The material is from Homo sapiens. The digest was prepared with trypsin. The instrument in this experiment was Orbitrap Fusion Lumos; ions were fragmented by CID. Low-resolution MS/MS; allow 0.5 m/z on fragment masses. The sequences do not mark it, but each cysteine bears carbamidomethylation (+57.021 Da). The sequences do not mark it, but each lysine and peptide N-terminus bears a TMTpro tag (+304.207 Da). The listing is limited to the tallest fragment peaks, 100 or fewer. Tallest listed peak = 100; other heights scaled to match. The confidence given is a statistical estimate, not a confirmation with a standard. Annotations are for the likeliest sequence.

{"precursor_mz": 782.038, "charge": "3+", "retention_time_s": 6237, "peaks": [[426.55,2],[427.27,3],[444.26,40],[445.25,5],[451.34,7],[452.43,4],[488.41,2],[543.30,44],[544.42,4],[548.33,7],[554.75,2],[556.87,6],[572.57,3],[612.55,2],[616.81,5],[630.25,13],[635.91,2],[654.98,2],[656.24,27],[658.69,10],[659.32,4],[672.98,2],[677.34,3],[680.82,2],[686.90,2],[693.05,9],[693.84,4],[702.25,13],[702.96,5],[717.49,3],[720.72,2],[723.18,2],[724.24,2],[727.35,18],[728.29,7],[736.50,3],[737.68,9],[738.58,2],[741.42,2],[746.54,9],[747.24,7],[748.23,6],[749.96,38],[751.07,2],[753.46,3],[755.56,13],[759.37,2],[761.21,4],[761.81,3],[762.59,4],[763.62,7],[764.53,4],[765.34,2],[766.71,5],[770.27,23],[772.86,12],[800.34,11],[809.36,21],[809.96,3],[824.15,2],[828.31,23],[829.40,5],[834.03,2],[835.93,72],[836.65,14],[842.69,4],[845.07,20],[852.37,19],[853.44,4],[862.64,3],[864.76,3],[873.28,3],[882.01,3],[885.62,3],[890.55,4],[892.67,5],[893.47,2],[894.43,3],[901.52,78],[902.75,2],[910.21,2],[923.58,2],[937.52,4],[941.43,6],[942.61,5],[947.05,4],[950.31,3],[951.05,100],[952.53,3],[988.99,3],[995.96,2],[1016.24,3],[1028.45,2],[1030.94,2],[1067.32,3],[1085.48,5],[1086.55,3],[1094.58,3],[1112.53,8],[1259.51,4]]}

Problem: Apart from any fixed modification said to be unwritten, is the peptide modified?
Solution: Modifications to report: none.

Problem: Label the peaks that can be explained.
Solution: {"y3": 444.26, "y5": 656.24, "y6": 727.35, "y7": 828.31, "y8": 941.43, "y9": 1028.45, "y10": 1085.48, "b5": 852.37, "b7": 1112.53, "b8": 1259.51, "b8++": 630.25, "b9++": 658.69, "b10++": 702.25, "b12++": 809.36, "b13++": 845.07, "b14++": 901.52, "b15++": 951.05, "b11-H2O++": 749.96, "b12-H2O++": 800.34, "b13-H2O++": 835.93, "y4 or y10++": 543.30, "y3 iso1": 445.25, "y6 iso1": 728.29, "y7 iso1": 829.40, "b5 iso1": 853.44, "y10 iso1": 1086.55}

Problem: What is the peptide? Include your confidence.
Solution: GCSNEPYFGSLTALVCQH
Reliability: 99%

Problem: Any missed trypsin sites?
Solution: None present.

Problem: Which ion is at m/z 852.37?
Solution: Peak at m/z 852.37, assigned b5: the first 5 residues (GCSNE), charge 1+.